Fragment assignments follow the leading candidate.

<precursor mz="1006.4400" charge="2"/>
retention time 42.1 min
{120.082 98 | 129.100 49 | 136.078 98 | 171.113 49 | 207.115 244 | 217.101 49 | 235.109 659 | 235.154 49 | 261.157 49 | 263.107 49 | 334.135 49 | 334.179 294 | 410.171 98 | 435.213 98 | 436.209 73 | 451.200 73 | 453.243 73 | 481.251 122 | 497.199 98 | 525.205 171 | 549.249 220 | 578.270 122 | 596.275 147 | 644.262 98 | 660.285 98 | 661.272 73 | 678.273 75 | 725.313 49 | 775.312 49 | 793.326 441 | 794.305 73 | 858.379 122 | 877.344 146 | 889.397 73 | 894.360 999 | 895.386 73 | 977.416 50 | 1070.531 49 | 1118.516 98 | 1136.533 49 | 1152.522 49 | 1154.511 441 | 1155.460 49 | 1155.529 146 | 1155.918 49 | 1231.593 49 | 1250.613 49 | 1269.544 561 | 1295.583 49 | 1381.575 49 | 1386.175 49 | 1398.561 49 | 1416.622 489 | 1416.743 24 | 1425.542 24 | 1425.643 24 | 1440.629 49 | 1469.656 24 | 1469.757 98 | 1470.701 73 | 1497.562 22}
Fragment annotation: y3 +C(+57.02)QK (435.213), y4 +N (549.249), y6 +DE (793.326), y7 +T (894.360), y9 +FI (1154.511), y10 +D (1269.544), y11 +F (1416.622), y14 2+ +VFD (889.397), b2 +YA (235.109), b3 +V (334.179), b4 +F (481.251), b5 +D (596.275), b7 +FD (858.379), b9 +FI (1118.516), y5-H2O (660.285), y5-NH3 (661.272), y6-H2O (775.312), y7-NH3 (877.344), y9-H2O (1136.533), b2-H2O (217.101), b5-H2O (578.270), a2 (207.115), internal-AV (171.113), internal-FD (263.107), internal-FDF (410.171), internal-FDFD (525.205), immonium F (120.082), immonium Y (136.078)
Best candidate: YAVFDFDFITDENC(+57.02)QK (confidence 99%)
Theoretical neutral mass: 2010.8669 Da | Cleavages seen: 10 of 15 | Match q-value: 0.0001 | Measured neutral mass: 2010.865 Da | Residues the ladder does not order: Y1-A2, F8-I9, D11-E12, C14-K16

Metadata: Derived from Actinidia chinensis. Conditions of this sample: material: extracellular vesicles from pollen; treatment: germinated pollen; medium: germination medium (10% sucrose, boric acid, calcium nitrate). For digestion, trypsin was used. Data acquired on TripleTOF 6600.